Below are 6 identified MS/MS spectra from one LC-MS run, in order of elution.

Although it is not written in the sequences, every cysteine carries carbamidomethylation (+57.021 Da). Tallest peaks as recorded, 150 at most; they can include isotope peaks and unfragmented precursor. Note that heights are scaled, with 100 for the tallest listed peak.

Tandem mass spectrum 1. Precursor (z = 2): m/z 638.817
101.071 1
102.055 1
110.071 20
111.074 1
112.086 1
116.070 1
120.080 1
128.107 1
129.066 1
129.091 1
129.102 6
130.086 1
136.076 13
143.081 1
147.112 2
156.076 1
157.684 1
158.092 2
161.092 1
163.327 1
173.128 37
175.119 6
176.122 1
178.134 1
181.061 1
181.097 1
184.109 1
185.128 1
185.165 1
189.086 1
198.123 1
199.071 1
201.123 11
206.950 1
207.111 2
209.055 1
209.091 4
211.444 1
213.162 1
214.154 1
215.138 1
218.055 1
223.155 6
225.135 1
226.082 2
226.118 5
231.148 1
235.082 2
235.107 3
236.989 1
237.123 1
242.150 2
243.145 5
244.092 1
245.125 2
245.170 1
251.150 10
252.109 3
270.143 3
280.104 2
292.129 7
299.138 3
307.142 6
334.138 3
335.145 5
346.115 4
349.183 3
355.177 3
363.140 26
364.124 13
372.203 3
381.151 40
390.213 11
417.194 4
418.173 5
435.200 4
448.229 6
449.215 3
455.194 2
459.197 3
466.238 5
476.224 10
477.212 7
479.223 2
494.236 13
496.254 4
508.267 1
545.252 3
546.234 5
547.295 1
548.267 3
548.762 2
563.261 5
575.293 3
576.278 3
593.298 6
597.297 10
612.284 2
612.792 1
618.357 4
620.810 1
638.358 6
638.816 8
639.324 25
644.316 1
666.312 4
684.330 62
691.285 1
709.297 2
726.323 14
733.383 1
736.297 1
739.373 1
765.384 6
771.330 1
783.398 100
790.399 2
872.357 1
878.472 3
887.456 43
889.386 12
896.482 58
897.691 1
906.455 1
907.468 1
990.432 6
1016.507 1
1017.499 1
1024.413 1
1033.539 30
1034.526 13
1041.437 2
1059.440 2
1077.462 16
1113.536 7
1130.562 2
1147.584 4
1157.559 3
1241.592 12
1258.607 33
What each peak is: [(175.12, "y1 +R"), (349.18, "y3 +SS"), (496.25, "y4 +F"), (597.30, "y5 +T"), (684.33, "y6 +S"), (783.40, "y7 +V"), (896.48, "y8 +L"), (1033.54, "y9 +H"), (1147.58, "y10 +N"), (244.09, "b2 +EN"), (381.15, "b3 +H"), (494.24, "b4 +L"), (593.30, "b5 +V"), (158.09, "y1-NH3"), (245.13, "y2-NH3"), (479.22, "y4-NH3"), (765.38, "y7-H2O"), (878.47, "y8-H2O"), (1016.51, "y9-NH3"), (508.27, "y9-H2O++"), (1130.56, "y10-NH3"), (226.08, "b2-H2O"), (363.14, "b3-H2O"), (364.12, "b3-NH3"), (476.22, "b4-H2O"), (477.21, "b4-NH3"), (575.29, "b5-H2O"), (576.28, "b5-NH3"), (102.06, "a1"), (466.24, "a4"), (638.82, "prec++"), (161.09, "int(ST-CO)"), (189.09, "int(ST)"), (207.11, "int(FS-CO)"), (223.16, "int(HL-CO)"), (235.11, "int(FS)"), (251.15, "int(HL)"), (252.11, "int(NH)"), (110.07, "immonium H"), (112.09, "immonium R-NH3"), (120.08, "immonium F"), (111.07, "immonium H M+1"), (176.12, "y1 M+1")]
Sequence: ENHLVSTFSSR - confident
Calculated monoisotopic mass: 1275.6208 Da
Bonds covered: 9 of 10
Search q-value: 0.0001
Order taken from the database: none

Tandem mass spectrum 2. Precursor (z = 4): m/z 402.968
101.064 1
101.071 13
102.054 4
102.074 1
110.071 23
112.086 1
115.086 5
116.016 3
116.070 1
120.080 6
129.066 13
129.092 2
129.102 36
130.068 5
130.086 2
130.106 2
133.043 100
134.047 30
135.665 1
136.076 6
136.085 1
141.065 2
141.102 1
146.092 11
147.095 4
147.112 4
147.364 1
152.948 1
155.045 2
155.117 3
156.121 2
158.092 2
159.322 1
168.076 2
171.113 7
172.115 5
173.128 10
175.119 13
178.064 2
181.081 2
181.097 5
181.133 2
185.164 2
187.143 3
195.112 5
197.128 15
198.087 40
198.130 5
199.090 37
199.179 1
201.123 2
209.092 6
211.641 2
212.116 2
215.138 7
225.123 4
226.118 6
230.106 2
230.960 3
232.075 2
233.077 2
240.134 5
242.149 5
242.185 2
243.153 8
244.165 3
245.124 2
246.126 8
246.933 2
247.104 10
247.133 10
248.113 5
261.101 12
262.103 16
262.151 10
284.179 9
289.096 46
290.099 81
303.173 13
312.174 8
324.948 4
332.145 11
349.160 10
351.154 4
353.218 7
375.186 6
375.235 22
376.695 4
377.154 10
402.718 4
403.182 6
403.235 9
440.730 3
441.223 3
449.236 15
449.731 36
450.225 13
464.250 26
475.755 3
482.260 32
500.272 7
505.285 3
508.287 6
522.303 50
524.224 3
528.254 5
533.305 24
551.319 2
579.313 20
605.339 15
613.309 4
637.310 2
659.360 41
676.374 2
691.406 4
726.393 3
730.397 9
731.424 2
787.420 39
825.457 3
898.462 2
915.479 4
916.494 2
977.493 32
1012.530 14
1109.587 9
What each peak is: [(175.12, "y1 +R"), (262.15, "y2 +S"), (375.24, "y3 +L"), (522.30, "y4 +F"), (659.36, "y5 +H"), (730.40, "y6 +A"), (787.42, "y7 +G"), (915.48, "y8 +Q"), (1012.53, "y9 +P"), (1109.59, "y10 +P"), (500.27, "b4"), (475.76, "b9++"), (158.09, "y1-NH3"), (245.12, "y2-NH3"), (449.24, "y8-H2O++"), (449.73, "y8-NH3++"), (225.12, "b2-H2O"), (353.22, "b3-H2O"), (482.26, "b4-H2O"), (579.31, "b5-H2O"), (102.05, "a1"), (215.14, "a2"), (101.07, "immonium Q"), (110.07, "immonium H"), (112.09, "immonium R-NH3"), (120.08, "immonium F"), (102.07, "immonium Q M+1")]
Sequence: ELKEPPQGAHFLSR - confident
Calculated monoisotopic mass: 1607.8420 Da
Bonds covered: 10 of 13
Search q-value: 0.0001
Order taken from the database: E1-E4

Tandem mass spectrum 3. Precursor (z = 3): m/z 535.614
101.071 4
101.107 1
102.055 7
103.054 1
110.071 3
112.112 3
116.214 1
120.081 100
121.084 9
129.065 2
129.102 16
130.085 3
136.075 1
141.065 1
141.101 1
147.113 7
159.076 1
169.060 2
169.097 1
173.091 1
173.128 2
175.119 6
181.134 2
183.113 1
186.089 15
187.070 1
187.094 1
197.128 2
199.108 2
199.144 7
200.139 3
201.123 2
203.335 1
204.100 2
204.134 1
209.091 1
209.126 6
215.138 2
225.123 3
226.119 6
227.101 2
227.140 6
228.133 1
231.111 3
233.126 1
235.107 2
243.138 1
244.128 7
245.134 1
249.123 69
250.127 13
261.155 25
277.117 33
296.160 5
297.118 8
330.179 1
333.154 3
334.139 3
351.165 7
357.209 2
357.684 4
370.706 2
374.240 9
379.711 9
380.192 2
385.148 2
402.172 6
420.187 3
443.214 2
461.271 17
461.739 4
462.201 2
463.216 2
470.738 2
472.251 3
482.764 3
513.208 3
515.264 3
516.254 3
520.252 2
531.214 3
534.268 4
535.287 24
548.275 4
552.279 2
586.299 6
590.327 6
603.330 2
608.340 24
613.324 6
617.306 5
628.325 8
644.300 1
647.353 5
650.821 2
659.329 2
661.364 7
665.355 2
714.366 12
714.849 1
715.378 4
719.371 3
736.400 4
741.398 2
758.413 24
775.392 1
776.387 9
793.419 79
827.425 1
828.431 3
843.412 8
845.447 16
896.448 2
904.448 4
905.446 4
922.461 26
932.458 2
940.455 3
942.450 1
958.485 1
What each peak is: [(175.12, "y1 +R"), (443.21, "y3 +MH"), (613.32, "y5 +GL"), (714.37, "y6 +T"), (357.68, "y6++"), (843.41, "y7 +E"), (940.46, "y8 +P"), (470.74, "y8++"), (380.19, "b3 +EIH"), (226.12, "b4++ +A"), (552.28, "b5 +T"), (665.36, "b6 +I"), (922.46, "y8-H2O"), (461.74, "y8-H2O++"), (225.12, "b2-H2O"), (647.35, "b6-H2O"), (516.25, "b10-H2O++"), (102.06, "a1"), (215.14, "a2"), (110.07, "immonium H")]
Sequence: EIHATIPETGLMHR - fairly confident
Calculated monoisotopic mass: 1603.8141 Da
Bonds covered: 9 of 13
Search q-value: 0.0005
Order taken from the database: E1-H3, G10-L11, M12-H13

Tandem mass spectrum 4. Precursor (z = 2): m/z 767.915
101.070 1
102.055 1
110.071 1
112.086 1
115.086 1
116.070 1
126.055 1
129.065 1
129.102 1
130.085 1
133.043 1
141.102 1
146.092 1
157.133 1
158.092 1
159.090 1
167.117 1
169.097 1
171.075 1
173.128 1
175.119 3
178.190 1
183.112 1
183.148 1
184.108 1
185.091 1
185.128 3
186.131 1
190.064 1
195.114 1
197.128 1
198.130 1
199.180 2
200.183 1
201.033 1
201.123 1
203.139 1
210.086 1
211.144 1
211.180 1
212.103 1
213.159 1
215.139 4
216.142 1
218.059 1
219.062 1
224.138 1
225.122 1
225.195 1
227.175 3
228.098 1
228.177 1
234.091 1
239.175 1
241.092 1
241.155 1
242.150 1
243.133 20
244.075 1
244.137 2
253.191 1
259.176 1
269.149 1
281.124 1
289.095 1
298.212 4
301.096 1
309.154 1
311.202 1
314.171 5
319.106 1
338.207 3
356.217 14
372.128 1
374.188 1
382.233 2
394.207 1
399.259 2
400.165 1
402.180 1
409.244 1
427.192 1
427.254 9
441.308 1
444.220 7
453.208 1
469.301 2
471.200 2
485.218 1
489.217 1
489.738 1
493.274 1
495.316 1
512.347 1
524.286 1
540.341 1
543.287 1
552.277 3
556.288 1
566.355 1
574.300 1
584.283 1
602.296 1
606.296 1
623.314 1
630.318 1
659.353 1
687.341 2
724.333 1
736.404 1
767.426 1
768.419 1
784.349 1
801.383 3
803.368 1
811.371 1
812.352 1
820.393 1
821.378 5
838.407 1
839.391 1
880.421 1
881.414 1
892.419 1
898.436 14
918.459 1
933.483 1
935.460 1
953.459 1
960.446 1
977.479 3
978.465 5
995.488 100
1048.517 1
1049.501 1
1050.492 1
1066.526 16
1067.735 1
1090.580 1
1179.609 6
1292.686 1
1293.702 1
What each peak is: [(175.12, "y1 +R"), (444.22, "y4 +PGD"), (543.29, "y5 +V"), (630.32, "y6 +S"), (687.34, "y7 +G"), (801.38, "y8 +N"), (898.44, "y9 +P"), (995.49, "y10 +P"), (1066.53, "y11 +A"), (1179.61, "y12 +L"), (1292.69, "y13 +I"), (243.13, "b2 +IE"), (356.22, "b3 +I"), (469.30, "b4 +L"), (540.34, "b5 +A"), (158.09, "y1-NH3"), (427.19, "y4-NH3"), (784.35, "y8-NH3"), (880.42, "y9-H2O"), (881.41, "y9-NH3"), (977.48, "y10-H2O"), (978.47, "y10-NH3"), (489.74, "y10-NH3++"), (1048.52, "y11-H2O"), (1049.50, "y11-NH3"), (225.12, "b2-H2O"), (338.21, "b3-H2O"), (215.14, "a2"), (441.31, "a4"), (512.35, "a5"), (141.10, "int(AP-CO)"), (157.13, "int(LA-CO)"), (167.12, "int(PP-CO)"), (169.10, "int(AP)"), (184.11, "int(PN-CO)"), (185.13, "int(LA)"), (195.11, "int(PP)"), (197.13, "int(VP)"), (199.18, "int(IL-CO)"), (212.10, "int(PN)"), (227.18, "int(IL)"), (298.21, "int(ILA)"), (309.15, "int(PPN)"), (427.25, "int(EILA)"), (453.21, "int(PPNGS)"), (552.28, "int(PPNGSV)"), (102.06, "immonium E"), (112.09, "immonium R-NH3"), (186.13, "int(LA) M+1"), (198.13, "int(VP) M+1"), (200.18, "int(IL-CO) M+1"), (216.14, "a2 M+1"), (228.18, "int(IL) M+1"), (244.14, "b2 M+1")]
Sequence: IEILAPPNGSVPGDR - confident
Calculated monoisotopic mass: 1533.8151 Da
Bonds covered: 11 of 14
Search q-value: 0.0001
Order taken from the database: I1-E2, P12-D14

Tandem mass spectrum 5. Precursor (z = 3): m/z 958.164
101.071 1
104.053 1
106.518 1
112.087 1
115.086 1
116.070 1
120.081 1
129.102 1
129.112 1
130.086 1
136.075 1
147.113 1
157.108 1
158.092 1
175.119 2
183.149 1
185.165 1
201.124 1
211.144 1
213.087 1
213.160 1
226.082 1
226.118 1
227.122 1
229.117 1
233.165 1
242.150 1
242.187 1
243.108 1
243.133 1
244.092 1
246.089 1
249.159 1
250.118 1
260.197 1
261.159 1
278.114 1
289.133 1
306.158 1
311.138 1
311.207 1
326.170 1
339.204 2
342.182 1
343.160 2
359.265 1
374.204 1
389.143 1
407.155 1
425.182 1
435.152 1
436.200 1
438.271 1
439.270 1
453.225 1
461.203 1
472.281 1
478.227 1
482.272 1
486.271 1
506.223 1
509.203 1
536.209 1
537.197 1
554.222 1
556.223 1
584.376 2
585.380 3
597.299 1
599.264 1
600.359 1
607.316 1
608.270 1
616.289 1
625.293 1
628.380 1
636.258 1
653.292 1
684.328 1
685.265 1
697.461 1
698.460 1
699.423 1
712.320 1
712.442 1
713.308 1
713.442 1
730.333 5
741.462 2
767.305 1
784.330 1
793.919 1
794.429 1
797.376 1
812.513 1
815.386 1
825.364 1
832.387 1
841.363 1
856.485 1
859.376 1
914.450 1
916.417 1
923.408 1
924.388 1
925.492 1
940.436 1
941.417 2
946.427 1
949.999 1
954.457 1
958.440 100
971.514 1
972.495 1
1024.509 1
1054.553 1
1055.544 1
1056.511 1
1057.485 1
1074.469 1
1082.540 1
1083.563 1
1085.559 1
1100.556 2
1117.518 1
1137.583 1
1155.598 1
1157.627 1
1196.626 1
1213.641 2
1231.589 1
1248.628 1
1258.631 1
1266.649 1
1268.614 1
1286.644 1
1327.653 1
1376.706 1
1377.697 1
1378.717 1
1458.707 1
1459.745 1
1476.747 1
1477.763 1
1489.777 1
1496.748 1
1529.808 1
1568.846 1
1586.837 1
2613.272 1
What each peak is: [(147.11, "y1 +K"), (260.20, "y2 +I"), (472.28, "y4 +PD"), (628.38, "y5 +R"), (741.46, "y6 +I"), (856.49, "y7 +D"), (971.51, "y8 +D"), (1100.56, "y9 +E"), (1213.64, "y10 +L"), (607.32, "y10++"), (1376.71, "y11 +Y"), (1489.78, "y12 +L"), (1586.84, "y13 +P"), (793.92, "y13++"), (1266.65, "y22++"), (213.16, "b2 +VL"), (684.33, "b7"), (1054.55, "b10 +KLE"), (1155.60, "b11 +T"), (1286.64, "b12 +M"), (2613.27, "b23"), (129.10, "y1-H2O"), (130.09, "y1-NH3"), (242.19, "y2-H2O"), (1082.54, "y9-H2O"), (1196.63, "y10-NH3"), (1568.85, "y13-H2O"), (1137.58, "b11-H2O"), (1268.61, "b12-H2O"), (185.17, "a2"), (326.17, "int(PDI)"), (342.18, "int(MPL)"), (482.27, "int(DIRP)"), (101.07, "immonium Q"), (104.05, "immonium M"), (112.09, "immonium R-NH3"), (129.11, "immonium R"), (136.08, "immonium Y")]
Sequence: VLQNGGDKLETMPLYLEDDIRPDIK - confident
Calculated monoisotopic mass: 2871.4688 Da
Bonds covered: 17 of 24
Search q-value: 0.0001
Order taken from the database: V1-L2, N4-D7, K8-E10, P22-D23

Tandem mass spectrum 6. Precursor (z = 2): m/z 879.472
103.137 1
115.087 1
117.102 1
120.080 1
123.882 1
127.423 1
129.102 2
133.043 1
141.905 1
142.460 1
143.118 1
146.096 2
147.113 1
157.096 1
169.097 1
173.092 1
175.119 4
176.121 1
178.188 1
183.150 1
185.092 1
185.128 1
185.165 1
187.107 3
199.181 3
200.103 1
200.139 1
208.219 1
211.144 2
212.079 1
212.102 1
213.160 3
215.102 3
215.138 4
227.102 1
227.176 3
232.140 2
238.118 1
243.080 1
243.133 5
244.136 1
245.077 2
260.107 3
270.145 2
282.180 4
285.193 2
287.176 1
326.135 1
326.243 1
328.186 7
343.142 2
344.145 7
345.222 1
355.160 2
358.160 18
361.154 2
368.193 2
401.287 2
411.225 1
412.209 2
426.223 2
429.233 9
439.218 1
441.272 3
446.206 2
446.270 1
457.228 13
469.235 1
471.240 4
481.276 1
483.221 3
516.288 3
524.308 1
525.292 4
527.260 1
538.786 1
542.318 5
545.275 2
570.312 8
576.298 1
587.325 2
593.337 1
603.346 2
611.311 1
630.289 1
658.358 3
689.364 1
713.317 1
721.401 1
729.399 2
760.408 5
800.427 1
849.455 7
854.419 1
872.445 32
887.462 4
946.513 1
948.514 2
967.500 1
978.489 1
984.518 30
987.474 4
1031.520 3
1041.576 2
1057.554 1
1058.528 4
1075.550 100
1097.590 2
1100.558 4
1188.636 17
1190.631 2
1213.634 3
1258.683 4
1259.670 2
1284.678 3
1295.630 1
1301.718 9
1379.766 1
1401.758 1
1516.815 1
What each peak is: [(175.12, "y1 +R"), (232.14, "y2 +G"), (345.22, "y3 +L"), (446.27, "y4 +T"), (593.34, "y5 +F"), (721.40, "y6 +Q"), (849.46, "y7 +Q"), (978.49, "y8 +E"), (1075.55, "y9 +P"), (1188.64, "y10 +I"), (1301.72, "y11 +L"), (243.13, "b2 +LE"), (358.16, "b3 +D"), (457.23, "b4 +V"), (570.31, "b5 +L"), (1058.53, "y9-NH3"), (1284.68, "y11-NH3"), (439.22, "b4-H2O"), (215.14, "a2"), (429.23, "a4"), (542.32, "a5"), (183.15, "int(IP-CO)"), (185.17, "int(VL-CO)"), (187.11, "int(DV-CO)"), (199.18, "int(LI-CO)"), (211.14, "int(IP)"), (213.16, "int(VL)"), (215.10, "int(DV)"), (227.10, "int(PE)"), (227.18, "int(LI)"), (245.08, "int(ED)"), (326.14, "int(EDV-H2O)"), (326.24, "int(VLI)"), (328.19, "int(DVL)"), (344.15, "int(EDV)"), (355.16, "int(PEQ)"), (441.27, "int(DVLI)"), (483.22, "int(PEQQ)"), (630.29, "int(PEQQF)"), (120.08, "immonium F"), (176.12, "y1 M+1"), (244.14, "b2 M+1")]
Sequence: LEDVLIPEQQFTLGR - confident
Calculated monoisotopic mass: 1756.9359 Da
Bonds covered: 13 of 14
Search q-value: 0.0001
Order taken from the database: L1-E2

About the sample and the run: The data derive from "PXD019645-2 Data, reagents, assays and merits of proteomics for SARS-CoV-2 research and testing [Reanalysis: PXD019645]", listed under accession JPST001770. Digestion of the proteins employed trypsin. The mass spectrometer was Orbitrap Fusion Lumos.